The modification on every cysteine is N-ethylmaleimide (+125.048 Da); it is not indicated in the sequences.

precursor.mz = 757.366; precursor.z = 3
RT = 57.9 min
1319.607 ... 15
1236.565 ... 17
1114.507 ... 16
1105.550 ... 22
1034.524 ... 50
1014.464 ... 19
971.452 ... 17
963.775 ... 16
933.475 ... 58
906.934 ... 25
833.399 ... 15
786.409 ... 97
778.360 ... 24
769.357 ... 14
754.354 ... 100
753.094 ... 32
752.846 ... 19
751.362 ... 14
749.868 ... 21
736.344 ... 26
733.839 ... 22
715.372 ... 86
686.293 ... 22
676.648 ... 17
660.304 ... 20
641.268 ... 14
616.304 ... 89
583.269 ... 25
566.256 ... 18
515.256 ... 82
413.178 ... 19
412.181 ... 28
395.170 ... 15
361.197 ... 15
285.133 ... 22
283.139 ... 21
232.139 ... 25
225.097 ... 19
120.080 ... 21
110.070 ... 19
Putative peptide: SHSTPMLPGQEATFAVTPADGR
Probability correct: 99%
Calculated mass: 2269.0797 Da | Intensity explained: 79% | Bonds covered: 12 of 21 | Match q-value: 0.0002 | Protein match: BY PROTMAP: gi|472586765|gb|EMS24284.1| ABC metal ion transporter, putative [Rhodosporidium toruloides NP11] gi|647398178|emb|CDR41822.1| RHTO0S06e06766g1_1 [Rhodosporidium toruloides] (FGENESH: predicted gene_3.451, A0A0K3C8S5) | Protein positions: 310-331 | Stretches of unproven order: S1-H2, S3-T4, P5-M6, P8-E11, P18-D20, G21-R22
Annotated peaks:
1319.607 ... 15 [b13-H2O+]
1236.565 ... 17 [b12+]
1114.507 ... 16 [?]
1105.550 ... 22 [?]
1034.524 ... 50 [y10+]
1014.464 ... 19 [?]
971.452 ... 17 [?]
963.775 ... 16 [?]
933.475 ... 58 [y9+]
906.934 ... 25 [?]
833.399 ... 15 [b8-H2O+]
786.409 ... 97 [y8+]
778.360 ... 24 [b15++]
769.357 ... 14 [b15-H2O++]
754.354 ... 100 [b7+]
753.094 ... 32 [?]
752.846 ... 19 [?]
751.362 ... 14 [precursor-H2O+++]
749.868 ... 21 [y15-H2O++]
736.344 ... 26 [b7-H2O+]
733.839 ... 22 [b14-H2O++]
715.372 ... 86 [y7+]
686.293 ... 22 [?]
676.648 ... 17 [?]
660.304 ... 20 [b13-H2O++]
641.268 ... 14 [b6+]
616.304 ... 89 [y6+]
583.269 ... 25 [b11++]
566.256 ... 18 [?]
515.256 ... 82 [y5+]
413.178 ... 19 [b4+]
412.181 ... 28 [int. PGQE]
395.170 ... 15 [b4-H2O+]
361.197 ... 15 [?]
285.133 ... 22 [?]
283.139 ... 21 [int. PGQ]
232.139 ... 25 [y2+]
225.097 ... 19 [b2+]
120.080 ... 21 [immonium F]
110.070 ... 19 [immonium H]

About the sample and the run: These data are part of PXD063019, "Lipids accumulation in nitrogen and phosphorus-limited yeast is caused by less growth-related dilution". The study's record names Yarrowia lipolytica and Rhodotorula toruloides. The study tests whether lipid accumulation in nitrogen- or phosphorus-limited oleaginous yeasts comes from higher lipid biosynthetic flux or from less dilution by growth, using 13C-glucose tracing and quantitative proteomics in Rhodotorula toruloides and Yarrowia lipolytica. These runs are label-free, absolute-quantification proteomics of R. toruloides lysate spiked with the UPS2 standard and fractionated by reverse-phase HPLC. Sample details: strain: IFO0880; material: cells; method: label-free data-dependent acquisition, Orbitrap Fusion Lumos. Proteins were proteolysed with trypsin. How were the ions fragmented? By HCD.